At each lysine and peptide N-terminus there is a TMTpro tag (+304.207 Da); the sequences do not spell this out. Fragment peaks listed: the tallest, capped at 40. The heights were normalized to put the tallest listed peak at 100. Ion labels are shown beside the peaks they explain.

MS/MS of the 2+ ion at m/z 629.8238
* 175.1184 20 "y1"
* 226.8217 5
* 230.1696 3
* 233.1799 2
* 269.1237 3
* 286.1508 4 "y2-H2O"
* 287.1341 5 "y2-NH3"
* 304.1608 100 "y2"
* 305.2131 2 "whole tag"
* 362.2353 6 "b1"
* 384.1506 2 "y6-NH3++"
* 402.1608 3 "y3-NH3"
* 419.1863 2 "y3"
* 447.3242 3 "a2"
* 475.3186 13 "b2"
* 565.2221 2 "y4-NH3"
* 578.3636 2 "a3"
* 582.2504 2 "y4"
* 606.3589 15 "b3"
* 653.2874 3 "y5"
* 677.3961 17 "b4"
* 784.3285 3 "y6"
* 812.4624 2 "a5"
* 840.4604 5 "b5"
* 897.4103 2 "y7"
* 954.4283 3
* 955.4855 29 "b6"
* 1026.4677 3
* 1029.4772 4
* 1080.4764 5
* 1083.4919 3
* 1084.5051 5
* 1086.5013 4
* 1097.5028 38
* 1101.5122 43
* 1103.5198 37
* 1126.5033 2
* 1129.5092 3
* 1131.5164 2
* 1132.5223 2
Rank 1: GLMAYDER 0.99
Modified residues: only the fixed ones; Precursor mass error: -1.4 ppm; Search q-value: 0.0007; Source protein: Putative Zn-dependent protease (tldD, Q6MPA1); Taxon: Bdellovibrio bacteriovorus; Neutral mass: 1257.633 Da

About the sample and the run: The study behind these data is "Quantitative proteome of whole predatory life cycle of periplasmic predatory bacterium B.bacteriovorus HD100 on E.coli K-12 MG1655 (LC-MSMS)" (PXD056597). Sample from Bdellovibrio bacteriovorus HD100. The sample: strain: HD100 and K-12 MG1655; material: cell pellet; genotype: wild type; medium: Ca/HEPES buffer. Proteins were subjected to digestion with trypsin. MS used: Orbitrap Fusion Lumos.